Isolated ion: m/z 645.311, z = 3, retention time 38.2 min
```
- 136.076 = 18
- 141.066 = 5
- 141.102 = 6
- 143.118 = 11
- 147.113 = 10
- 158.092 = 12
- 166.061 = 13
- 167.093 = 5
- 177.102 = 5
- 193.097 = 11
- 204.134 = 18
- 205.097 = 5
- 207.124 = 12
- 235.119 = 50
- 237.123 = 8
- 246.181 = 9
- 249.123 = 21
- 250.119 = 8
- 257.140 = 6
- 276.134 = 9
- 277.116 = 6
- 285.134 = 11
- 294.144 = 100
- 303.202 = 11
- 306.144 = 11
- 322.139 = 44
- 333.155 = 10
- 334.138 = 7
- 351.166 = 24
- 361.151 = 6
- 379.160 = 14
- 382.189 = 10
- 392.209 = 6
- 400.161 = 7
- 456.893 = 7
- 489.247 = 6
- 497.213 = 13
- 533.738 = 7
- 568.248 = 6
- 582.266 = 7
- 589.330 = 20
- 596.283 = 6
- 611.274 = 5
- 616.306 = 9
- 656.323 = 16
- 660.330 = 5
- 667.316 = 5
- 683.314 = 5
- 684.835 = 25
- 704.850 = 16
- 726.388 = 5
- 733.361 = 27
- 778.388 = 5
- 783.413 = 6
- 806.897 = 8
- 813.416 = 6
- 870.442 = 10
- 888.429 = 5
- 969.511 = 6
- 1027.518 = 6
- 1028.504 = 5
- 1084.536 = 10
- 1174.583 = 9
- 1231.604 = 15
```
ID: [Carbamidomethyl]-TYFPHFDVSHGSAQVKG
Match confidence: 0.80
Other candidates: n/a
Assignments:
y2+	204.134
y3+	303.202
y6+	589.330
y8+	783.413
y8++	392.209
y9+	870.442
y10+	969.511
y11+	1084.536
y12+	1231.604
y12++	616.306
y13++	684.835
y14++	733.361
y14+++	489.247
y15++	806.897
y16++	888.429
b2+	322.139
a2+	294.144
internal PH-CO	207.124
internal PH	235.119
internal HF-CO	257.140
internal HF	285.134
internal FPH	382.189
internal HFD	400.161
internal PHFD	497.213
internal PHFDV	596.283
internal PHFDVS	683.314
immonium Y	136.076

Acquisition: Conditions of this sample: material: lung. The protease used was trypsin. Note that fragmentation was by HCD.